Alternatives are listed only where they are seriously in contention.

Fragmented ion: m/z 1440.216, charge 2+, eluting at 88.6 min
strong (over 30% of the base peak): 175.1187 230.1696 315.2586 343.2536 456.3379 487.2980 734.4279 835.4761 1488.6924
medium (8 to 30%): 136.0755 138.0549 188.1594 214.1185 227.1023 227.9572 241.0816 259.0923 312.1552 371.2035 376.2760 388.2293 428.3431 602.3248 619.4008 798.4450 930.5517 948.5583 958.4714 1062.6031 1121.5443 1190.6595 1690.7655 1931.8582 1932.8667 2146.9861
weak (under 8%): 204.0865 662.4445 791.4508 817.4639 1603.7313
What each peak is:
136.0755	immonium Y
175.1187	y1
214.1185	int VN
230.1696	whole tag
312.1552	int PVD
315.2586	a1
343.2536	b1
371.2035	y3-NH3
388.2293	y3
428.3431	a2
456.3379	b2
487.2980	y4
602.3248	y5
619.4008	b3
734.4279	b4
798.4450	y7
817.4639	b5-H2O
835.4761	b5
930.5517	b6-H2O
948.5583	b6
958.4714	y8
1062.6031	b7
1121.5443	y9
1190.6595	b8
1488.6924	y12
1931.8582	y16
1932.8667	y16 iso1
Peptide call: (tmt)-LIYDTINQSNGFYYC(cam)PVDVNVR
Conf.: 99%
Alternative assignments: n/a
Mods: a TMT 6/10/11-plex tag on the N-terminus and carbamidomethylation on C15 | Chemical formula: C127[13C]4H196N31[15N]O39S | Bonds covered: 16 of 21 | Protein: Phosphoserine aminotransferase (Psat, Q9VAN0) | Location: 271-292 | Precursor neutral mass: 2878.417 Da | Order taken from the database: S9-N10, G11-Y13, P16-V17, N20-V21

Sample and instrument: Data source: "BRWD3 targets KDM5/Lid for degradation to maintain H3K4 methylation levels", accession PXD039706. Sampled organism(s): Drosophila melanogaster. The sample: material: embryos; time: 18-24 h after egg laying; extract: anti-HA immunoprecipitation; mixed conditions: BRWD3-HA IP and Oregon-R control IP, 3 replicates each. The enzyme used for digestion was trypsin. The mass spectrometer used was Orbitrap Fusion, with HCD as the fragmentation method.